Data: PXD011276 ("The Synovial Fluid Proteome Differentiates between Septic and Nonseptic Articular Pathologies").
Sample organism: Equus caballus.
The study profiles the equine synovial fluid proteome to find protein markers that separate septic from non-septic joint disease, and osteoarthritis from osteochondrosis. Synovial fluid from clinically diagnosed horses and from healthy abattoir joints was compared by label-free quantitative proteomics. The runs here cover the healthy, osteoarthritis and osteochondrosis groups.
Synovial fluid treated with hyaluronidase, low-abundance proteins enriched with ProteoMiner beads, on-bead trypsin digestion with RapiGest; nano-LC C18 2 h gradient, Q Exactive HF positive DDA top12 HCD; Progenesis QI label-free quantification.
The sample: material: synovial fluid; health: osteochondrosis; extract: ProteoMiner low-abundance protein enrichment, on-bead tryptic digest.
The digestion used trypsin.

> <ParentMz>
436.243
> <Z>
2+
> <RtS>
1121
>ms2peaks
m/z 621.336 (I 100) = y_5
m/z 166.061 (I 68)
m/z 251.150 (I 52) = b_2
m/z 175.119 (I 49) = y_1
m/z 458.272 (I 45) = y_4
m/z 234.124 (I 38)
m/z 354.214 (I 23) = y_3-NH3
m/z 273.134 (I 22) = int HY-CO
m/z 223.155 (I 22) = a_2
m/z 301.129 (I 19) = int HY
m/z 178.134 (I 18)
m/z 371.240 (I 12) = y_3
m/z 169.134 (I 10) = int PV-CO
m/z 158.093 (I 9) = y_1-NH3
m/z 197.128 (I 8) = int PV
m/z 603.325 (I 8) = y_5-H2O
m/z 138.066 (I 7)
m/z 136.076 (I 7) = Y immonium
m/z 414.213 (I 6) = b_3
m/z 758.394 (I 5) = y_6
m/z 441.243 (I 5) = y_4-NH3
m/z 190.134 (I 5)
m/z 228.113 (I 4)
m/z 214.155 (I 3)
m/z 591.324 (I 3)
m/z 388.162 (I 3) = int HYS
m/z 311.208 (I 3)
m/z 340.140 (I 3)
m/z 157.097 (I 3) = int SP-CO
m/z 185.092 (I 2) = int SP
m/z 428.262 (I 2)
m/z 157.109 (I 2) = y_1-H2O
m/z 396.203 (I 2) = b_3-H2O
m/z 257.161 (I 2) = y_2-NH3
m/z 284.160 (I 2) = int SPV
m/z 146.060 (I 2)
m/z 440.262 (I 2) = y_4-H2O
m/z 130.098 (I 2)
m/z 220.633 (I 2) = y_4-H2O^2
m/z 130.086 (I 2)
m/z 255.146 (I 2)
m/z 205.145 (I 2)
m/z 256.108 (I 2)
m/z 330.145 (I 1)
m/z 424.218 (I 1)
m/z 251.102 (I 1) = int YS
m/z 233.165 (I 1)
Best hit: IHYSPVR (very strong, 99%)
Mods: none
Calculated monoisotopic mass: 870.4712 Da
Bond coverage: 5 of 6
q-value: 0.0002
Protein's organism: Equus caballus
Observed mass: 870.471 Da